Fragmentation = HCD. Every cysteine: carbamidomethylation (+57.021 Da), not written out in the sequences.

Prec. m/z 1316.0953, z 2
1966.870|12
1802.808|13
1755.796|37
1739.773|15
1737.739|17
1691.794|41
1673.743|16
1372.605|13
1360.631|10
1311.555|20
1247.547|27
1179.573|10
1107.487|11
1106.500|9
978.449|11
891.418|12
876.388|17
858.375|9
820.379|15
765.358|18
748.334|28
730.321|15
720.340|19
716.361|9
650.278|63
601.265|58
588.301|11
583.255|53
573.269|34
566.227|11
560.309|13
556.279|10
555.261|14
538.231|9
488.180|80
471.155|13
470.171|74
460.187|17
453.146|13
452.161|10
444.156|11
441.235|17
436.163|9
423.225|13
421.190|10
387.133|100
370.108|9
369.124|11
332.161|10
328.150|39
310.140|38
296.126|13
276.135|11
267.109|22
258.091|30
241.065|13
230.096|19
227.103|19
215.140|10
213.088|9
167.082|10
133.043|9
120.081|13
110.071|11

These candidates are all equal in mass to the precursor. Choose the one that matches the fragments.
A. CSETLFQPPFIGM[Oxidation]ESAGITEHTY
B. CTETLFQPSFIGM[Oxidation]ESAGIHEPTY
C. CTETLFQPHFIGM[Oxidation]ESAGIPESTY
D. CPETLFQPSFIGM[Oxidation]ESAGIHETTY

D

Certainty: 0.99
Matched peaks: 110.071: immonium H, 120.081: immonium F, 133.043: a1, 215.140: TL internal, 227.103: PE internal, 230.096: a2, 258.091: b2, 267.109: HE internal, 276.135: FQ internal, 310.140: PET-H2O internal, 328.150: PET internal, 332.161: PSF internal, 369.124: b3-H2O, 387.133: b3, 441.235: PETL internal, 460.187: a4, 470.171: b4-H2O, 488.180: b4, 573.269: a5, 583.255: b5-H2O, 588.301: PETLF internal, 601.265: b5, 650.278: y5, 716.361: PETLFQ internal, 720.340: a6, 730.321: b6-H2O, 748.334: b6, 820.379: y7, 858.375: b7-H2O, 876.388: b7, 891.418: y8, 978.449: y9, 1107.487: y10, 1247.547: y12-CH4SO, 1311.555: y12, 1360.631: b12-NH3, 1691.794: y16-CH4SO, 1755.796: y16